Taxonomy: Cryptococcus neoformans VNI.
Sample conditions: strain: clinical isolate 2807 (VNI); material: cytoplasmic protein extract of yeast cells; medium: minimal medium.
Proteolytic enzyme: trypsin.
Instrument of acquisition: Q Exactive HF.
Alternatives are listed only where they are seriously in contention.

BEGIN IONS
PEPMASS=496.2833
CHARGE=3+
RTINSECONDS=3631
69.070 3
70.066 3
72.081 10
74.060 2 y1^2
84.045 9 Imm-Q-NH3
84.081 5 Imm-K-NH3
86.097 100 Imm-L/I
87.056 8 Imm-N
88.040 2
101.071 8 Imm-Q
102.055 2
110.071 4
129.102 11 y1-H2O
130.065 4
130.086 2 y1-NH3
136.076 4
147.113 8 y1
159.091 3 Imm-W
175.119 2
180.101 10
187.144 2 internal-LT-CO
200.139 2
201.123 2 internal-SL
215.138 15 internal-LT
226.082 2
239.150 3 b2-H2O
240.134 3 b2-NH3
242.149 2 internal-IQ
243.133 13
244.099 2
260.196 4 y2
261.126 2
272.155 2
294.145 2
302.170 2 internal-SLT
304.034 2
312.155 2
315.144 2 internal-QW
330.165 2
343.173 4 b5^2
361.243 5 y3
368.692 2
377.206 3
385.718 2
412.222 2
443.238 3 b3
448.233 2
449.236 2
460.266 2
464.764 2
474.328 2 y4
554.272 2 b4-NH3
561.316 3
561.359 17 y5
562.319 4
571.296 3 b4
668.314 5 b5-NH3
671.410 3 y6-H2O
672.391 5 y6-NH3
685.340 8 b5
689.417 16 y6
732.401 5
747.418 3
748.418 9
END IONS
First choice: KQWQNIQSLTIK, 0.99
Formula: C67H111N19O19 | Explained intensity: 70% | Organism: Cryptococcus neoformans | Observed mass: 1485.828 Da | Residues whose order the peaks leave open: K1-W3
Apparently also in the isolation window: IESVLLC[Carbamidomethyl]R/2 at m/z 495.28, with 175.119 -> y1 | 243.133 -> b2 | 330.165 -> b3 | 448.233 -> y3 | 561.316 -> y4 | 747.418 -> y6